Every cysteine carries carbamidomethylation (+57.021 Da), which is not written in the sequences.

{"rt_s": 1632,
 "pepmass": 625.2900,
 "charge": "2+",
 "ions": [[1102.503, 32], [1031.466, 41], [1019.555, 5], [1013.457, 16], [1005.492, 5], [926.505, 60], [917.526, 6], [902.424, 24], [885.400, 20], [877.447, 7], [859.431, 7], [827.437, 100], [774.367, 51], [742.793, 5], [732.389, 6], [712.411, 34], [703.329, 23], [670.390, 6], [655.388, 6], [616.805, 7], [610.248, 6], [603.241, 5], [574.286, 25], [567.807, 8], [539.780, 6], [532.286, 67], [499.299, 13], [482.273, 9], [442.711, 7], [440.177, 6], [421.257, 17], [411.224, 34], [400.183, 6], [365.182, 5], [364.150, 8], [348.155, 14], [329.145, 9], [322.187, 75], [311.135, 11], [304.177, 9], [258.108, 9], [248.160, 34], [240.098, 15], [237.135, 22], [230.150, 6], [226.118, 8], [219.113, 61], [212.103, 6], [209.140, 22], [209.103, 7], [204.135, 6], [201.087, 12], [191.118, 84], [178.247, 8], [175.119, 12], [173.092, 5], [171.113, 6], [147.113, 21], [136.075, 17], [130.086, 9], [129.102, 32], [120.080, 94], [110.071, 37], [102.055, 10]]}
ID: FAEQAEYYTK
Probability correct: 99%
Also possible: -
Mods: none | Elemental formula: C58H80N12O19 | Calculated mass: 1248.5663 Da | Share of listed intensity explained: 54% | Residues whose order the peaks leave open: none
Peak assignments: 147.113 [y1]; 248.160 [y2]; 411.224 [y3]; 574.286 [y4]; 703.329 [y5]; 774.367 [y6]; 902.424 [y7]; 1031.466 [y8]; 1102.503 [y9]; 219.113 [b2]; 348.155 [b3]; 129.102 [y1-H2O]; 130.086 [y1-NH3]; 230.150 [y2-H2O]; 885.400 [y7-NH3]; 442.711 [y7-H2O++]; 1013.457 [y8-H2O]; 191.118 [a2]; 173.092 [int. AE-CO]; 201.087 [int. AE]; 240.098 [int. EQ-H2O]; 258.108 [int. EQ]; 311.135 [int. AEQ-H2O]; 329.145 [int. AEQ]; 364.150 [int. AEY]; 400.183 [int. AEQA]; 102.055 [immonium E]; 120.080 [immonium F]; 136.075 [immonium Y]
Further peaks fit a co-eluting peptide: LAHVDGGVPNIR (2+, m/z 624.35): 175.119 [y1]; 322.187 [b3]; 421.257 [b4]; 499.299 [y4]; 655.388 [y6]; 712.411 [y7]; 827.437 [y8]; 926.505 [y9]

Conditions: The sample derives from Prevotella intermedia ATCC 25611 = DSM 20706. The sample: strain: ATCC 25611. The digestion used trypsin. The mass spectrometer was Orbitrap Fusion Lumos.